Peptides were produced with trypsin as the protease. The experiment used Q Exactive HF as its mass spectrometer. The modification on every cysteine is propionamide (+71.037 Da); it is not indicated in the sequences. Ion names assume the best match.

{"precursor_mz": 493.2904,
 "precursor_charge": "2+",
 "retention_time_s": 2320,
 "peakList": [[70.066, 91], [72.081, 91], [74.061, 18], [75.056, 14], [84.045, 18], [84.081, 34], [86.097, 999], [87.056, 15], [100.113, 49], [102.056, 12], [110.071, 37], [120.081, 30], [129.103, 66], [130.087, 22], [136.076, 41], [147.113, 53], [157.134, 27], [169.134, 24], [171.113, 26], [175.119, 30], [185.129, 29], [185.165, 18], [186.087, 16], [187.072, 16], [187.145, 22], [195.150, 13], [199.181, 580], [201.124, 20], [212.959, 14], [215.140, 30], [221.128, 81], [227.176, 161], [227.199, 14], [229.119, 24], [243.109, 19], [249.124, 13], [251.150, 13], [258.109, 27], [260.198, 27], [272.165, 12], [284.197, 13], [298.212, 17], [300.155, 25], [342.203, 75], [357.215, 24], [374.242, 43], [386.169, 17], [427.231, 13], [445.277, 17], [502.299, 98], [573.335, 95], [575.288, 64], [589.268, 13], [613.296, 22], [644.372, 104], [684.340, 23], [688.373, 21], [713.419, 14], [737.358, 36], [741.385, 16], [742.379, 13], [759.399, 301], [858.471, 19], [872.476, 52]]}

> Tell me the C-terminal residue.
Lysine (K)

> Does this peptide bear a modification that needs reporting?
No, nothing to report.

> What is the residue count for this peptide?
The peptide has 10 residues.

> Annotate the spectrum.
| m/z | ion |
|---|---|
| 84.081 | imm. K-NH3 |
| 86.097 | imm. L/I |
| 87.056 | imm. N |
| 129.103 | y1-H2O |
| 130.087 | y1-NH3 |
| 147.113 | y1 |
| 186.087 | int(AN) |
| 187.072 | int(DA) |
| 199.181 | a2 |
| 201.124 | int(LD-CO) |
| 227.176 | b2 |
| 229.119 | int(LD) |
| 243.109 | int(GAN) |
| 258.109 | int(DAA) |
| 260.198 | y2 |
| 300.155 | int(LDA) |
| 342.203 | b3 |
| 357.215 | y3-NH3 |
| 374.242 | y3 |
| 445.277 | y4 |
| 502.299 | y5 |
| 573.335 | y6 |
| 644.372 | y7 |
| 741.385 | y8-H2O |
| 742.379 | y8-NH3 |
| 759.399 | y8 |
| 872.476 | y9 |

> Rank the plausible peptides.
LLDAAGANLK (0.90)

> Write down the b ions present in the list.
b2 and b3.

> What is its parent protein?
Glyoxylate reductase/hydroxypyruvate reductase (GRHPR, F1MB84), residues 67 to 76.